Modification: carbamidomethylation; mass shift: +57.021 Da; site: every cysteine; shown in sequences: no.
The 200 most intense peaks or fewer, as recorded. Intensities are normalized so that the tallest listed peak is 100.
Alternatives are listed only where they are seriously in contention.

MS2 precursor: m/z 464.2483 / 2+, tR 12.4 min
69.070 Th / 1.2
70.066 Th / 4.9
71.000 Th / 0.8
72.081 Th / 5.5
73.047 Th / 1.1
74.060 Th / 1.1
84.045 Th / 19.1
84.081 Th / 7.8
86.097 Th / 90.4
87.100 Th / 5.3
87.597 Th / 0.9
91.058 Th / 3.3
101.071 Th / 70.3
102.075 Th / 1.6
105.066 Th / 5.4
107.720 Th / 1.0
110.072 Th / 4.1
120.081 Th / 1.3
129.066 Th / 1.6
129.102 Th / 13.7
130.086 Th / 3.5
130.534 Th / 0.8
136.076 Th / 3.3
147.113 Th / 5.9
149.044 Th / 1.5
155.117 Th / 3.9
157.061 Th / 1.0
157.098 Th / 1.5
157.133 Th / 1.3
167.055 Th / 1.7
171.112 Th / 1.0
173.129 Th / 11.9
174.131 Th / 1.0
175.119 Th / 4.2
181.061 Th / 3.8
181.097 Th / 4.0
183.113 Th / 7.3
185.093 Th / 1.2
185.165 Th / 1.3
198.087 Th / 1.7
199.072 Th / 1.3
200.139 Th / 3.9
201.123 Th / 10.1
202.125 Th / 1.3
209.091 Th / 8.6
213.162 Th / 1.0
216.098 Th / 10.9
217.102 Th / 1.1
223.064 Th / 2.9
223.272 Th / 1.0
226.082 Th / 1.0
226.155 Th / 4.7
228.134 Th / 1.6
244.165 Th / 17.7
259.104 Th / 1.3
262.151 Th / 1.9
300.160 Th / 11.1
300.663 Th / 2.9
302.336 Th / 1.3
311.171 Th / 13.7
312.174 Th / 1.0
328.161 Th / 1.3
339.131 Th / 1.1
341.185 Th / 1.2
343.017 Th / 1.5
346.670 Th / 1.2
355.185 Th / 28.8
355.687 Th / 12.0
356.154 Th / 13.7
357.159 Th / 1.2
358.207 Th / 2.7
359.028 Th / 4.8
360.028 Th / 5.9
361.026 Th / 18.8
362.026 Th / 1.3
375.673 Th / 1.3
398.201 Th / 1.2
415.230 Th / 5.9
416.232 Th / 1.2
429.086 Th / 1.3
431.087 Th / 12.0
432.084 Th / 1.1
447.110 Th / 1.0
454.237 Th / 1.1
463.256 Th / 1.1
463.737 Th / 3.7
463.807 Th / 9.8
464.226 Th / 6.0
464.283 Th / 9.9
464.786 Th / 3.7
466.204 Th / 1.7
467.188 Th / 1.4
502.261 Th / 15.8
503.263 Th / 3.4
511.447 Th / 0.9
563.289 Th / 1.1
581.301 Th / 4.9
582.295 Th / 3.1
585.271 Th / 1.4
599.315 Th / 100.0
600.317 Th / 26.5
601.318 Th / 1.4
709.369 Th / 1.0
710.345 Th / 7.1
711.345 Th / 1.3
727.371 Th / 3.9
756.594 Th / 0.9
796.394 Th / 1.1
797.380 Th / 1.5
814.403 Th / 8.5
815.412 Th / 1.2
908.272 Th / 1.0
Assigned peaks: 147.113 y1 +K; 244.165 y2 +P; 358.207 y3 +N; 415.230 y4 +G; 502.261 y5 +S; 599.315 y6 +P; 300.160 y6^2; 727.371 y7 +Q; 814.403 y8 +S; 201.123 b2 +IS; 129.102 y1-H2O; 130.086 y1-NH3; 226.155 y2-H2O; 341.185 y3-NH3; 398.201 y4-NH3; 581.301 y6-H2O; 710.345 y7-NH3; 355.185 y7-H2O^2; 796.394 y8-H2O; 797.380 y8-NH3; 183.113 b2-H2O; 311.171 b3-H2O; 173.129 a2; 157.098 internal-PS-CO; 185.093 internal-PS; 198.087 internal-SQ-H2O; 216.098 internal-SQ; 259.104 internal-SGN; 356.154 internal-PSGN; 70.066 Imm-P; 84.045 Imm-Q-NH3; 84.081 Imm-K-NH3; 86.097 Imm-L/I; 101.071 Imm-Q; 87.100 Imm-L/I isotope; 102.075 Imm-Q isotope; 174.131 a2 isotope; 202.125 b2 isotope; 217.102 internal-SQ isotope; 300.663 y6^2 isotope; 312.174 b3-H2O isotope; 355.687 y7-H2O^2 isotope; 357.159 internal-PSGN isotope; 416.232 y4 isotope; 503.263 y5 isotope; 600.317 y6 isotope; 601.318 y6 2nd isotope; 711.345 y7-NH3 isotope; 815.412 y8 isotope
Proposed sequence: ISQPSGNPK
Conf.: 0.99
Calculated monoisotopic mass: 926.4821 Da
Intensity explained: 76%
From protein: Carboxypeptidase O (CPO, Q8IVL8)
Order not shown by the fragments: none

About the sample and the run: Digestion of the proteins employed trypsin.